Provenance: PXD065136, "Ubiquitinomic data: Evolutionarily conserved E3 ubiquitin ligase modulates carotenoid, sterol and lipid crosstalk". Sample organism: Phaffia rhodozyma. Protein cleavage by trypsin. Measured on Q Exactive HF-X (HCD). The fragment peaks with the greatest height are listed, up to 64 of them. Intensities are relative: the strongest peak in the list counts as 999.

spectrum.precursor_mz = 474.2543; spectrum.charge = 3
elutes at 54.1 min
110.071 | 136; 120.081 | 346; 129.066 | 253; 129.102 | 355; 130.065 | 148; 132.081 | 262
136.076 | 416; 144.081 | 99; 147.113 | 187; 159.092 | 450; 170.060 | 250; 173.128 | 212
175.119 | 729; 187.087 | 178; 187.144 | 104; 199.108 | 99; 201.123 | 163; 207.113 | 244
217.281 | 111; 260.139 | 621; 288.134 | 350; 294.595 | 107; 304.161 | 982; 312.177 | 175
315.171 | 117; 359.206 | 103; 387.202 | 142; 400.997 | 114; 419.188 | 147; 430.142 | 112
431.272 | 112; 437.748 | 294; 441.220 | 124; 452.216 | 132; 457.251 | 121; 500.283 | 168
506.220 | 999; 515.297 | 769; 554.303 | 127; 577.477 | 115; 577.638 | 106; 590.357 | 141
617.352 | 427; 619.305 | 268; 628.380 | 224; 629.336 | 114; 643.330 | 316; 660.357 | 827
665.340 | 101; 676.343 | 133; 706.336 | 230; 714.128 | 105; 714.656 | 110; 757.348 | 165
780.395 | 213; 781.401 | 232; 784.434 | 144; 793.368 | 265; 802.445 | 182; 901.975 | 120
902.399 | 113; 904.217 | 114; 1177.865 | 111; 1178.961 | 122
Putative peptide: KPAAFISSISDER
Match confidence: very strong
Other possibilities: n/a
Mods: none | Chemical formula: C62H101N17O21 | Intensity explained: 36% | Cleavages seen: 8 of 12 | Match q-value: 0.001 | Precursor neutral mass: 1419.741 Da
Explained peaks:
120.08: immonium F
175.12: y1
304.16: y2
387.20: internal PAAF
419.19: y3
500.28: internal PAAFI
506.22: y4
515.30: b5
619.31: y5
628.38: b6
706.34: y6
784.43: b8-18
793.37: y7
802.45: b8